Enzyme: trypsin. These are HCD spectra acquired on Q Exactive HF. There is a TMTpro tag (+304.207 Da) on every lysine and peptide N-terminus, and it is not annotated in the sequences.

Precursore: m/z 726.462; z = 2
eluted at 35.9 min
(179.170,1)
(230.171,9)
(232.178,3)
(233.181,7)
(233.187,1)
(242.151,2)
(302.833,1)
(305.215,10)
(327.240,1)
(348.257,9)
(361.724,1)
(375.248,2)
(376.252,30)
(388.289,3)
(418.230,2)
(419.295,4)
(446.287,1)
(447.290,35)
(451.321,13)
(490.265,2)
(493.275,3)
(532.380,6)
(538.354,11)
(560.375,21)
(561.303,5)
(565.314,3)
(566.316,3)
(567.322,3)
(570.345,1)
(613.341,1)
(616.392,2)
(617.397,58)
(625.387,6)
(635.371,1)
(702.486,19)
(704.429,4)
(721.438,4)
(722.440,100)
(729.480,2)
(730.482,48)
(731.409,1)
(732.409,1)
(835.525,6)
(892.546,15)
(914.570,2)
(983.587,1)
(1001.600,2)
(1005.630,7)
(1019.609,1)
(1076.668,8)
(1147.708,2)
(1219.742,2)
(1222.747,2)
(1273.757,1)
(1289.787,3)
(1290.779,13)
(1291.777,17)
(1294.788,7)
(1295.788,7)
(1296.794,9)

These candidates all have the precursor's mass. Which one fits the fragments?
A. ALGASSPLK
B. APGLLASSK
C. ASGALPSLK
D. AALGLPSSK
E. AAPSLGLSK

D, i.e. AALGLPSSK.

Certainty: 99%
Identified fragments: 242.151 ALG internal, 305.215 intact tag, 348.257 a1, 361.724 y4 2+, 376.252 b1, 419.295 a2, 447.290 b2, 451.321 y1, 532.380 a3, 538.354 y2, 560.375 b3, 617.397 b4, 625.387 y3, 702.486 a5, 704.429 y4-H2O, 722.440 y4, 730.482 b5, 835.525 y5, 892.546 y6, 914.570 b7, 983.587 b8-H2O, 1001.600 b8, 1005.630 y7, 1076.668 y8